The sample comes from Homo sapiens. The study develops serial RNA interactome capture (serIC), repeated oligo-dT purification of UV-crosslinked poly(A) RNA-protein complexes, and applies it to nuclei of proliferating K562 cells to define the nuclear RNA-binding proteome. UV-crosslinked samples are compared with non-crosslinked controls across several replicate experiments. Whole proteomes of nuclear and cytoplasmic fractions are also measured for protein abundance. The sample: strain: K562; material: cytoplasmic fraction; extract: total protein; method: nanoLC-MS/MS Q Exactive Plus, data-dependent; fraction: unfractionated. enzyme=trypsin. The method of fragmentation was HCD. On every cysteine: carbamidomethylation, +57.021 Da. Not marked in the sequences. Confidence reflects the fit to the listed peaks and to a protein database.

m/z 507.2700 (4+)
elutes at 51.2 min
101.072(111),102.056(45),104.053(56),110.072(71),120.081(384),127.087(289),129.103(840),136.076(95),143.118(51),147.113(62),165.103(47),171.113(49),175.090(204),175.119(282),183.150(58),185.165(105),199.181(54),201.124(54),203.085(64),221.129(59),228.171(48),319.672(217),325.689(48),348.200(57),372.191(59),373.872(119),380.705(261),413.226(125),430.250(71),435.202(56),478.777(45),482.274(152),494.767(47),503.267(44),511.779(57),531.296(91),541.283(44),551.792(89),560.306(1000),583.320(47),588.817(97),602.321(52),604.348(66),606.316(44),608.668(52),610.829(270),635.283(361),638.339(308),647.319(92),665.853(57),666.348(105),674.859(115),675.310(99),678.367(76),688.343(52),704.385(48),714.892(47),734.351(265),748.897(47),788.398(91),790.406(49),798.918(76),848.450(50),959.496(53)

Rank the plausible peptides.
1) AMKVTFQTPLRDPQTHR - 99%

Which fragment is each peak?
  560.306 y9^2+
  120.081 Imm-F
  638.339 y5
  175.119 y1
  610.829 y10^2+
  319.672 y5^2+
  175.090 a2
  482.274 internal-PLRD
  413.226 y3
  373.872 y9^3+
  674.859 y11^2+
  101.072 Imm-Q
  666.348 y11-17^2+
  531.296 b5
  551.792 y9-17^2+
  678.367 b6
  798.918 y13^2+
  110.072 Imm-H
  430.250 b4
  203.085 b2
  511.779 y8^2+
  665.853 y11-18^2+
  104.053 Imm-M
  201.124 internal-VT
  608.668 y15^3+
  602.321 y10-17^2+
  848.450 y14^2+
  790.406 y13-17^2+
  228.171 internal-KV
  541.283 y4
  503.267 y8-17^2+

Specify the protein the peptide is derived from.
Transforming acidic coiled-coil-containing protein 3 (TACC3, Q9Y6A5), residues 52 to 68.